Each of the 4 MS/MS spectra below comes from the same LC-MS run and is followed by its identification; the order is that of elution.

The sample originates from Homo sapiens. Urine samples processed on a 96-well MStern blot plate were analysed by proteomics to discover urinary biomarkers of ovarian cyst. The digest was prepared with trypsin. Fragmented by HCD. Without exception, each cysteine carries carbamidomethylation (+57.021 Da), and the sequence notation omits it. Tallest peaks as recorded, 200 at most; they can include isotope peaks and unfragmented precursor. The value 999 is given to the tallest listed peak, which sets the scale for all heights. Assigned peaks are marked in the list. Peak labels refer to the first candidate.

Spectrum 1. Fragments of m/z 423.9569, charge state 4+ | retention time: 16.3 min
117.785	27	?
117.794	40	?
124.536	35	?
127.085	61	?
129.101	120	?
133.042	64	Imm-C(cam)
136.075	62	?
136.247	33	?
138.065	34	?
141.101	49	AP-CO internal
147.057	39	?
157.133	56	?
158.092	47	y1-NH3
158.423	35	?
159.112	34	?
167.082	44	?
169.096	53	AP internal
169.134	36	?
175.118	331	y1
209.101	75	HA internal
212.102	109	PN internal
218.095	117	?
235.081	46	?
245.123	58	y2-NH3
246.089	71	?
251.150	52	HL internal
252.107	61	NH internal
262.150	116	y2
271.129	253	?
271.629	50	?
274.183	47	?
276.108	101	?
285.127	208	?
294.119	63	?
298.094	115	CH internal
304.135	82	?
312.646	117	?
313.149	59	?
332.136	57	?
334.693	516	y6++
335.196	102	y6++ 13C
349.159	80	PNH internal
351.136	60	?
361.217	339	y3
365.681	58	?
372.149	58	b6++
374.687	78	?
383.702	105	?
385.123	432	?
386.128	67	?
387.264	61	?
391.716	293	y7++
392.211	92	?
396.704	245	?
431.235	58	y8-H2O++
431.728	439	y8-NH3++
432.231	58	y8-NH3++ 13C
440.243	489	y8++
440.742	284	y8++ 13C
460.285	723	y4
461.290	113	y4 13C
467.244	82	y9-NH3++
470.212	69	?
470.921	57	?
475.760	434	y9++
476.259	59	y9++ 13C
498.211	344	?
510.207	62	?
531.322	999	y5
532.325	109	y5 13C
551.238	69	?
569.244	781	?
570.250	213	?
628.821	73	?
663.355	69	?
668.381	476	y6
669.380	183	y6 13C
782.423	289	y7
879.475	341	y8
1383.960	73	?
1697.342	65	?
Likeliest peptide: [Carbamyl]-SCHLAMAPNHAVVSR (very high, 99%)
Taxon: Homo sapiens
Neutral mass: 1691.798 Da

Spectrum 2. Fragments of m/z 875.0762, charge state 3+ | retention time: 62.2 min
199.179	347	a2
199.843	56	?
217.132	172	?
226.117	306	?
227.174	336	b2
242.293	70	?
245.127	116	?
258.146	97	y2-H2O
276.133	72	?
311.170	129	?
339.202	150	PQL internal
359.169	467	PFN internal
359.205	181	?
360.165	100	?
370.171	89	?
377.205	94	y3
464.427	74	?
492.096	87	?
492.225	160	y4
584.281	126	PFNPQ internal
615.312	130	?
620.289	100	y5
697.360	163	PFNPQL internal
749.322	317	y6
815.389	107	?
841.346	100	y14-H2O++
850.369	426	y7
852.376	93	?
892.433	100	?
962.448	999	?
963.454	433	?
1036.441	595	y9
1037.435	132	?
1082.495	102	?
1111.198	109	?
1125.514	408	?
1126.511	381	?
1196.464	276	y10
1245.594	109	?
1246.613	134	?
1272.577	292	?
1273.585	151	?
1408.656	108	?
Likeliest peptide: LLPFNPQLFQNNCGETEQDTEK as its M+1 isotope (high, 85%)
Taxon: Homo sapiens
Neutral mass: 2622.207 Da (M+1 peak)

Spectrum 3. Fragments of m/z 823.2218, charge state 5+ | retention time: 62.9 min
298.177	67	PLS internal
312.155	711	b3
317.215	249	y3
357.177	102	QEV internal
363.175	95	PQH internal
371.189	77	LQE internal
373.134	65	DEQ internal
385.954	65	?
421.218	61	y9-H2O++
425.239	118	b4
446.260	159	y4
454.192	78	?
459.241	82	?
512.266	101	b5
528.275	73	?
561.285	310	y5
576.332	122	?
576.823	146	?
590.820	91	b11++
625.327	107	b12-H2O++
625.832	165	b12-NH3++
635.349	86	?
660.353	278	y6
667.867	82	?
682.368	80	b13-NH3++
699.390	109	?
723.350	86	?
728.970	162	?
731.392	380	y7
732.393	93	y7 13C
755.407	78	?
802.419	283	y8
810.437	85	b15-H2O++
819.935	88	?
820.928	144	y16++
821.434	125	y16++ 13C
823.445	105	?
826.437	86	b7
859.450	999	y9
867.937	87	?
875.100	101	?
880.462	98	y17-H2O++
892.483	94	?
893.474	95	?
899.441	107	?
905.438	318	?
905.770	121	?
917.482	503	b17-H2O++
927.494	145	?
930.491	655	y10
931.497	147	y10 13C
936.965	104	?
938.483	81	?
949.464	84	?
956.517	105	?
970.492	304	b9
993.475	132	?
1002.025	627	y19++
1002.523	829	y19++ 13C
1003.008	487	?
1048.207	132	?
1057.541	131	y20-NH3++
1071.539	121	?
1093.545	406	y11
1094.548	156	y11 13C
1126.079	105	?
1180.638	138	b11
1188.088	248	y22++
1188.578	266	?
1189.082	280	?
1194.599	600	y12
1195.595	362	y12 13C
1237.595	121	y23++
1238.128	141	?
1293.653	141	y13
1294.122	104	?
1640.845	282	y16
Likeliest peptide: PVDLSKWSGPLSLQEVDEQPQHPLHVTYAGAAVDELGK as its M+1 isotope (high, 90%)
Taxon: Homo sapiens
Neutral mass: 4111.073 Da (M+1 peak)

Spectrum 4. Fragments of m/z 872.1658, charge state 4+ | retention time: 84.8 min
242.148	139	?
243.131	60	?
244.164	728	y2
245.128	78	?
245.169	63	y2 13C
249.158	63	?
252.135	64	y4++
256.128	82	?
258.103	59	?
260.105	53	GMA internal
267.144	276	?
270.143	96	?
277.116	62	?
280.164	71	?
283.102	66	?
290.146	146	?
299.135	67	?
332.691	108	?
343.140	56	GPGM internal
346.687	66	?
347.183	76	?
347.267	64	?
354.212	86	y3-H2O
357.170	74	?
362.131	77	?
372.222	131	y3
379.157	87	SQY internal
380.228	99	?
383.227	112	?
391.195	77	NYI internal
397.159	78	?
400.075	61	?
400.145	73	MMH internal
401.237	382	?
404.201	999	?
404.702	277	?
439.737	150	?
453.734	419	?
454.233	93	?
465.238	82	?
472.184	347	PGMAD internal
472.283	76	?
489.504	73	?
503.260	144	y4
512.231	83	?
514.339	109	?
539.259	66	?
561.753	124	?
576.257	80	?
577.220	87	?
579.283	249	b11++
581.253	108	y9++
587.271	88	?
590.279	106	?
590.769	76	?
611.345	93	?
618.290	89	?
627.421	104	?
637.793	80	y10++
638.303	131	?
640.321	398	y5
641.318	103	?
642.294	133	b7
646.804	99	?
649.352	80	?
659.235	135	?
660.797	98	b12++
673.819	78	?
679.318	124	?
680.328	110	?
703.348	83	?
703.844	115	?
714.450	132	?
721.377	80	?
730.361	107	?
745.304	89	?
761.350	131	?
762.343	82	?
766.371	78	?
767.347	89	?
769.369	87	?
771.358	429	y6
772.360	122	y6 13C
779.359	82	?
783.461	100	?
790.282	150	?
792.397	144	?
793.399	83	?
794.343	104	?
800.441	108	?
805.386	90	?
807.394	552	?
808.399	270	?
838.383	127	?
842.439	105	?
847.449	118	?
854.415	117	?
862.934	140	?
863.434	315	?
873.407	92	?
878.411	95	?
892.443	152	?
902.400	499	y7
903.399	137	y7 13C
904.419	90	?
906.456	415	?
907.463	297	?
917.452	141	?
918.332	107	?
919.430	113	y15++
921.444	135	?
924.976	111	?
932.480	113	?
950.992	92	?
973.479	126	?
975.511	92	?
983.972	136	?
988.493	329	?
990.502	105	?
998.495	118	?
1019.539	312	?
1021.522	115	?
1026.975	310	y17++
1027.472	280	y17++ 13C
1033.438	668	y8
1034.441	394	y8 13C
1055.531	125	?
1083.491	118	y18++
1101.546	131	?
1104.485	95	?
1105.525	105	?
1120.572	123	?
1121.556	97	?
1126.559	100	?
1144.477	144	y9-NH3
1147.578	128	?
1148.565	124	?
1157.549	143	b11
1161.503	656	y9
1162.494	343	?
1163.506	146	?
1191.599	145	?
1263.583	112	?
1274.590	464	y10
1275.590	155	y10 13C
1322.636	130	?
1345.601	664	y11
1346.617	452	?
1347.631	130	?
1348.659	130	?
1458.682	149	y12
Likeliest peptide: LGPGMADICKNYISQYSEIAIQMMMHMQPK (high, 90%)
Taxon: Homo sapiens
Neutral mass: 3484.634 Da